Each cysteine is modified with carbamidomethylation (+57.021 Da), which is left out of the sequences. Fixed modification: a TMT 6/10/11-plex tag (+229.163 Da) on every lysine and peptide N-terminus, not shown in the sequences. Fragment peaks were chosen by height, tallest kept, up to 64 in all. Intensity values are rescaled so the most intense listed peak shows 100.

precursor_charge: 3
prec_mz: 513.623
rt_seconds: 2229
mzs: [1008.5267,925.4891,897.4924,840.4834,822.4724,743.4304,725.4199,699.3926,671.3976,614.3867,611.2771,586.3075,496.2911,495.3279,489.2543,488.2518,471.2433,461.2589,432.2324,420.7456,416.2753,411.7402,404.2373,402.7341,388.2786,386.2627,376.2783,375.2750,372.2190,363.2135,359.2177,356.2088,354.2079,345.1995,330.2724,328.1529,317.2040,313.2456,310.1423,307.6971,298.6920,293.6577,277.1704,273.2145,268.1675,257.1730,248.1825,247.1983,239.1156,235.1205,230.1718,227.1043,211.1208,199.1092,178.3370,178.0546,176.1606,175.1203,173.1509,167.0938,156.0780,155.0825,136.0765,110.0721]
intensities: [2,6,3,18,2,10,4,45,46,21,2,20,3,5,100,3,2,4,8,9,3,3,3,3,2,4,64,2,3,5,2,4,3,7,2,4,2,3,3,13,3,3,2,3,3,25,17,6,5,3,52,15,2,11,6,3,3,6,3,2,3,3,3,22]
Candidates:
  DSGPLPETHK (99%)
Chemical formula: C62[13C]8H113N15[15N]2O21; Cleavages seen: 9 of 9; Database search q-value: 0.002; Source protein: Neurosecretory protein VGF (VGF, O15240); Organism: Homo sapiens; Stretches of unproven order: none
Fragment annotation: 110.0721 [imm. H] | 155.0825 [int(GP)] | 199.1092 [int(PE-CO)] | 211.1208 [int(TH-CO)] | 227.1043 [int(PE)] | 230.1718 [whole tag] | 239.1156 [int(TH)] | 257.1730 [y2²⁺] | 268.1675 [int(GPL)] | 298.6920 [y3-H2O²⁺] | 307.6971 [y3²⁺] | 310.1423 [int(PET-H2O)] | 317.2040 [a1] | 328.1529 [int(PET)] | 345.1995 [b1] | 363.2135 [y4-H2O²⁺] | 372.2190 [y4²⁺] | 376.2783 [y1] | 404.2373 [a2] | 411.7402 [y5-H2O²⁺] | 420.7456 [y5²⁺] | 432.2324 [b2] | 461.2589 [a3] | 471.2433 [b3-H2O] | 489.2543 [b3] | 495.3279 [y2-H2O] | 586.3075 [b4] | 614.3867 [y3] | 671.3976 [a5] | 699.3926 [b5] | 725.4199 [y4-H2O] | 743.4304 [y4] | 822.4724 [y5-H2O] | 840.4834 [y5] | 897.4924 [a7] | 925.4891 [b7] | 1008.5267 [b8-H2O]

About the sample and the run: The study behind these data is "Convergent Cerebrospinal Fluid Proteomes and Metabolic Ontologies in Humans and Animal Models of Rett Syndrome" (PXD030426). Species listed for the study: Homo sapiens and Rattus norvegicus. Protease: trypsin. Setup: Orbitrap Fusion Lumos, HCD.